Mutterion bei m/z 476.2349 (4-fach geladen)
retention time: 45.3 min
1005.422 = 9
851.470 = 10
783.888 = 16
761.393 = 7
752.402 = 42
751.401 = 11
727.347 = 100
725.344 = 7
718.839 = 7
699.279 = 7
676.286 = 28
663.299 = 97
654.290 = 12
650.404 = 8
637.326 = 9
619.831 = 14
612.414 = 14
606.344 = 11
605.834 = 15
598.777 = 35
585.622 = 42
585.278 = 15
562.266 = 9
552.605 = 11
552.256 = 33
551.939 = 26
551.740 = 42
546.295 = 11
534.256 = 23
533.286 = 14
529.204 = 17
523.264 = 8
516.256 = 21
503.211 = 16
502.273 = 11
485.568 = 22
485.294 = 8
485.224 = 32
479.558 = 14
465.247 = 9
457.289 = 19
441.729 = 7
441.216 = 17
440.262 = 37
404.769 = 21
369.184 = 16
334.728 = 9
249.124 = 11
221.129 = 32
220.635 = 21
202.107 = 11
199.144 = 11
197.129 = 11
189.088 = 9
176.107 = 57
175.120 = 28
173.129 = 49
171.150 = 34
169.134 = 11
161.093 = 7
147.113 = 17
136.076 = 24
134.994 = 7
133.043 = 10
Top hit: FTSIKEEADR[+14.0157]FSAAC[+57.0215]R (fairly high) / FTSIKEEADRFSAAC[+57.0215]R[+14.0157] (very low)
Molecular formula: C81H128N24O27S
Calculated monoisotopic mass: 1900.9101 Da
Bonds covered: 9 of 15
Protein: Adhesin domain-containing protein (Esi_0024_0144, D8LJ91)
Residues: 31-46
Taxon: Ectocarpus siliculosus
Peak labels, taking the likeliest candidate:
m/z 175.120: y1
m/z 534.256: y9²⁺
m/z 598.777: y10²⁺
m/z 663.299: y11²⁺
m/z 727.347: y12²⁺
m/z 783.888: y13²⁺
m/z 551.939: y14³⁺
m/z 585.622: y15³⁺
m/z 249.124: b2
m/z 523.264: b14³⁺
m/z 654.290: y11-H2O²⁺
m/z 718.839: y12-NH3²⁺
m/z 221.129: a2
m/z 133.043: Imm-C(cam)

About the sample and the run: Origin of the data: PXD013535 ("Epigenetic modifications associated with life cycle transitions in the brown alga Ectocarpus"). The sample was sourced from Ectocarpus siliculosus. Histones acid-extracted from isolated nuclei, TCA-precipitated, separated on 14% SDS-PAGE; bands excised and digested with trypsin/LysC (or chymotrypsin, ArgC, elastase); nanoLC-MS/MS on Q Exactive HF-X or TripleTOF 6600, Mascot search. Sample details: strain: Ec32; material: histones from isolated nuclei; extract: acid-extracted histones, SDS-PAGE gel band, protease digest. Protease for the digest: trypsin. MS instrument: Q Exactive HF-X | fragmentation: HCD.